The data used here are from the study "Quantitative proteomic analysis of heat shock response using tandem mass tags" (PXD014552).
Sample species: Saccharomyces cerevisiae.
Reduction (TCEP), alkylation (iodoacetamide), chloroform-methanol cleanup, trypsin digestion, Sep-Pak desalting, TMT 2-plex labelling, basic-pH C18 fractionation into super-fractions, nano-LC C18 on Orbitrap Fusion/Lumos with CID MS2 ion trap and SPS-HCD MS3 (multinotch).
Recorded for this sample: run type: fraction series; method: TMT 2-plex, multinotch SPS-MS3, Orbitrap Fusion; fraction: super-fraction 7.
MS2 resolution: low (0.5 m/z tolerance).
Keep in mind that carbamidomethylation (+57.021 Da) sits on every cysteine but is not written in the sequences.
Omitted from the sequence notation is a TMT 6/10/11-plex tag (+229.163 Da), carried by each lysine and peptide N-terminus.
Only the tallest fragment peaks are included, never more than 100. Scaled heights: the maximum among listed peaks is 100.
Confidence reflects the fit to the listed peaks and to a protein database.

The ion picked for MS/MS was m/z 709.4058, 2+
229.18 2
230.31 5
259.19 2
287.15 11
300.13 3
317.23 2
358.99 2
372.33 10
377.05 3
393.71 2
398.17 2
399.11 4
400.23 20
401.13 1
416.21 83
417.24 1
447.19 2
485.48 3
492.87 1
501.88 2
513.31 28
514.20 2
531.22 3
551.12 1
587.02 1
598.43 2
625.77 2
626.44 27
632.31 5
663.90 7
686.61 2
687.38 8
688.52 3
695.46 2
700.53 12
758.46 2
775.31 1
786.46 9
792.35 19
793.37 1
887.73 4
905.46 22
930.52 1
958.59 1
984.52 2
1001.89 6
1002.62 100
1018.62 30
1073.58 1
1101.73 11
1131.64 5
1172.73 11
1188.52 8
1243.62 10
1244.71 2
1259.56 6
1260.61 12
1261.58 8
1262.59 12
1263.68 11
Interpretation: GILICTDVAAR
Confidence in the match: 99%
Modified residues: only the fixed ones; Monoisotopic mass: 1416.7962 Da; Bonds covered: 10 of 10; From protein: ATP-dependent RNA helicase HAS1 (HAS1, Q03532); Position in protein: 341-351; Order taken from the database: none
Annotation: 259.19: a1, 287.15: b1, 300.13: y3-NH3, 317.23: y3, 372.33: a2, 400.23: b2, 401.13: b2+i, 416.21: y4, 417.24: y4+i, 485.48: a3, 513.31: b3, 531.22: y5, 598.43: a4, 626.44: b4, 632.31: y6, 700.53: precursor-H2O^2, 786.46: b5, 792.35: y7, 793.37: y7+i, 905.46: y8, 984.52: b7-H2O, 1002.62: b7, 1018.62: y9, 1101.73: b8, 1131.64: y10, 1172.73: b9, 1243.62: b10, 1244.71: b10+i